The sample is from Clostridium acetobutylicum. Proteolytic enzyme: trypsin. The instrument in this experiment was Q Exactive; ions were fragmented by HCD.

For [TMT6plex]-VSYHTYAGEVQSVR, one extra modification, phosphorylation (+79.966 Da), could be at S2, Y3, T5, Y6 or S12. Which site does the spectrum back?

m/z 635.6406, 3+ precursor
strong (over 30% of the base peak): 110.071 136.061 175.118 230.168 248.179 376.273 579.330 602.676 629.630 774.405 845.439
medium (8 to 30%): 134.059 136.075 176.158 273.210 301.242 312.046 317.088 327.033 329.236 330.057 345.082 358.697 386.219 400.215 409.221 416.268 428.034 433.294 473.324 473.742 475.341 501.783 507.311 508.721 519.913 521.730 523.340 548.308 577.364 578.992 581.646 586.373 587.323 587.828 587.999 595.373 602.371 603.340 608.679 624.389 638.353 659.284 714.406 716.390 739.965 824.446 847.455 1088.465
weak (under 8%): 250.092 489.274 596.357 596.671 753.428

Putting the modification on Y6 matches b5^2 at 409.221 and y9 at 1088.465; putting it on T5 does not. The assignment to Y6 agrees with b4^2 at 358.697, b3 at 579.330 and y9 at 1088.465, while the assignment to Y3 does not. b4^2 at 358.697, b3 at 579.330 and y9 at 1088.465: consistent with Y6, not with S2. Y6 carries the modification: [TMT6plex]-VSYHTY[Phospho]AGEVQSVR.

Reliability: very strong, 99%
Annotated peaks: {"y1": 175.118, "y4": 489.274, "y7": 774.405, "y8": 845.439, "y9": 1088.465, "b1": 329.236, "b2": 416.268, "b3": 579.330, "b4": 716.390, "b4^2": 358.697, "b5^2": 409.221, "b9^2": 659.284, "b5-H2O^2": 400.215, "b6-H2O^2": 521.730, "a1": 301.242, "p-H2O^3": 629.630, "immonium H": 110.071, "immonium Y": 136.075, "whole tag": 230.168}